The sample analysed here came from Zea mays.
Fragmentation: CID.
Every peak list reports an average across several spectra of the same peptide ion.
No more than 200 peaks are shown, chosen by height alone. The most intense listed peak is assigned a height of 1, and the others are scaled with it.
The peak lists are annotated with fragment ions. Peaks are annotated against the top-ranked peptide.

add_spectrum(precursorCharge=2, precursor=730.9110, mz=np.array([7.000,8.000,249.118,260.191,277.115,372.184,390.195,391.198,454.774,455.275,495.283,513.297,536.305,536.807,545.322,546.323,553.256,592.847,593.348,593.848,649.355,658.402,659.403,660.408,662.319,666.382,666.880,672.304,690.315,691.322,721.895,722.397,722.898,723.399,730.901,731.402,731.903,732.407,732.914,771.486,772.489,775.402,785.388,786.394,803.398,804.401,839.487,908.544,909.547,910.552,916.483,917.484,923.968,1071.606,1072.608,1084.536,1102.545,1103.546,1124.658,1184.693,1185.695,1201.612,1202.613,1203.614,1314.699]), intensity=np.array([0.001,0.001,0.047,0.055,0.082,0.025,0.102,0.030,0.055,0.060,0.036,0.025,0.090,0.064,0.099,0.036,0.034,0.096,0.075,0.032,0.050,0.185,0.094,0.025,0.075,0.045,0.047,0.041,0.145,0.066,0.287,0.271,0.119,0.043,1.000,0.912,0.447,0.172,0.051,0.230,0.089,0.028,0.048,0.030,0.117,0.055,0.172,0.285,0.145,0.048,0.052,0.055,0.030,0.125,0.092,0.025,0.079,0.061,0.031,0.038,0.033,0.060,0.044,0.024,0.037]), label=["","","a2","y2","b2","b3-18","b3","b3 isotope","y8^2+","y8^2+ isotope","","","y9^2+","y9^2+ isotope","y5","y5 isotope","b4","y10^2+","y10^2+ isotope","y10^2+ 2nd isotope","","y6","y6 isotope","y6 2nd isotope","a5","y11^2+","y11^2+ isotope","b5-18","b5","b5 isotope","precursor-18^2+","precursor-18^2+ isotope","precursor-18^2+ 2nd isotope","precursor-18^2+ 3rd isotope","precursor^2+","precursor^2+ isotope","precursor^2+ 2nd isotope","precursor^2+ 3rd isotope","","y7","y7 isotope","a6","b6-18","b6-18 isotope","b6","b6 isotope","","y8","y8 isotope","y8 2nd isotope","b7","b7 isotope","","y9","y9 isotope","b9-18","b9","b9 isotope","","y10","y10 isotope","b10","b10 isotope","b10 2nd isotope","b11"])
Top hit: EFLYHILGEVIK [99%]
Modified residues: none
Chemical formula: C71H109N15O18
Matched intensity: 94%